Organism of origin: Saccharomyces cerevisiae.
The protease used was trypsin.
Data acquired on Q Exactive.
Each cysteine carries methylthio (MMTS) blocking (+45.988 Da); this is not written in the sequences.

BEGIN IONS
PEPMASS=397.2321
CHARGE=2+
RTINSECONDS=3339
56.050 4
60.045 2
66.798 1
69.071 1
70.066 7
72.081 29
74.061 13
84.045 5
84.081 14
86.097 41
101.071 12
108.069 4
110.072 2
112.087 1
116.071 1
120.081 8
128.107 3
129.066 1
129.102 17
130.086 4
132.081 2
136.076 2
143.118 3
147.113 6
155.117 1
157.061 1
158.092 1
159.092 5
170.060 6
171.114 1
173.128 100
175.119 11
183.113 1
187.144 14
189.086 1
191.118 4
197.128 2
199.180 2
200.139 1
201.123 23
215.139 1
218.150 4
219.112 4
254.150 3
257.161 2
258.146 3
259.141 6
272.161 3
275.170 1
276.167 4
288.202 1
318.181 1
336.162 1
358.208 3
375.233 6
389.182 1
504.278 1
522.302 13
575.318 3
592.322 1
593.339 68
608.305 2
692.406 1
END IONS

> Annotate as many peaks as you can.
173.128 -> a2; 593.339 -> y5; 72.081 -> imm. V; 201.123 -> b2; 74.061 -> a1; 522.302 -> y4; 175.119 -> y1; 120.081 -> imm. F; 375.233 -> y3; 259.141 -> y2-NH3; 191.118 -> int. AF-CO; 219.112 -> int. AF; 276.167 -> y2; 272.161 -> b3; 254.150 -> b3-H2O; 143.118 -> int. VA-CO; 358.208 -> y3-NH3; 171.114 -> int. VA; 112.087 -> imm. R-NH3; 318.181 -> int. VAF; 692.406 -> y6; 183.113 -> b2-H2O; 158.092 -> y1-NH3

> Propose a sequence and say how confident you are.
TVAFVTR (0.99)

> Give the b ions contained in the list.
b2 and b3.

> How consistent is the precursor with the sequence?
The computed m/z is 397.2320; the error is therefore +0.3 ppm.